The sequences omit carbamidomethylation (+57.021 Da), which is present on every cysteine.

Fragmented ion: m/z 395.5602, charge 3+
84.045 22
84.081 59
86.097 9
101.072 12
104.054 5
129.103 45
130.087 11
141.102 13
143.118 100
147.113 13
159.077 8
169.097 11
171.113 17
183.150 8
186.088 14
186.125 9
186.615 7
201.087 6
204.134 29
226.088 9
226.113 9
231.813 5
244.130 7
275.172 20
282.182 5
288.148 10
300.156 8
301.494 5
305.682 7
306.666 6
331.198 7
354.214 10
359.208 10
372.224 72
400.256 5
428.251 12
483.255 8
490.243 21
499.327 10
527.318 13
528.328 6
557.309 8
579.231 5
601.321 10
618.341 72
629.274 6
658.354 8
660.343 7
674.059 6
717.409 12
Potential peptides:
  KVAEVTGQPAGK [99%]
Modifications: none; Molecular formula: C51H89N15O17; Calculated monoisotopic mass: 1183.6561 Da; Matched intensity: 51%; Bond coverage: 7 of 11; From protein: AAA ATPase forming ring-shaped complexes (arc, A0ABY6I318); Position in protein: 293-304; Taxon: Streptomyces peucetius
Marked peaks: 372.22 [y4]; 84.08 [imm(K-NH3)]; 129.10 [y1-H2O]; 204.13 [y2]; 84.05 [imm(E-H2O)]; 275.17 [y3]; 141.10 [b3-H2O²⁺]; 527.32 [b5]; 147.11 [y1]; 101.07 [imm(Q)]; 428.25 [b4]; 130.09 [y1-NH3]; 499.33 [a5]; 354.21 [y4-H2O]; 186.13 [y2-H2O]; 557.31 [y6]; 300.16 [int. VAE]; 658.35 [y7]; 483.26 [y5-NH3]; 305.68 [b6-H2O²⁺]; 186.62 [y4²⁺]; 400.26 [a4]; 282.18 [b3-NH3]

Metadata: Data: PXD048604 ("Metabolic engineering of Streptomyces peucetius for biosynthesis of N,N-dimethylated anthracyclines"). organism=Streptomyces peucetius subsp. caesius. The proteins had been digested by trypsin. The spectra come from Q Exactive HF, and fragmentation was by HCD.